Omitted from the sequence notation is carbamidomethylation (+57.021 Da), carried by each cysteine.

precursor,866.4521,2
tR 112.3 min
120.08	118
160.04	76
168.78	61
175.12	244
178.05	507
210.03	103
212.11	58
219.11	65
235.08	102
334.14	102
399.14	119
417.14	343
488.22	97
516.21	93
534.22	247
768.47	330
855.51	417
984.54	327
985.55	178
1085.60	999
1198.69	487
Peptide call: EASM[Oxidation]VITESPAALQLR
Confidence: probable
Competing matches: nothing close
Mods: oxidation on M4; Elemental formula: C73H126N20O26S; Precursor error: +1.4 ppm; Bond coverage: 6 of 15; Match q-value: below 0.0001; Precursor neutral mass: 1730.890 Da; Residues the ladder does not order: E1-V5, P10-L15
Fragment assignments: 175.12 -> y1 | 235.08 -> SM[Oxidation] internal | 334.14 -> SM[Oxidation]V internal | 417.14 -> b4-H2O | 516.21 -> b5-H2O | 534.22 -> b5 | 768.47 -> y7 | 855.51 -> y8 | 984.54 -> y9 | 1085.60 -> y10 | 1198.69 -> y11

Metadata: Species listed for the study: Homo sapiens and Mus musculus. The sample: material: iPSC-derived cardiomyocytes; time: day 39 of differentiation; extract: mitochondria-enriched protein extract. The proteins underwent trypsin digestion. Spectra were acquired on Q Exactive.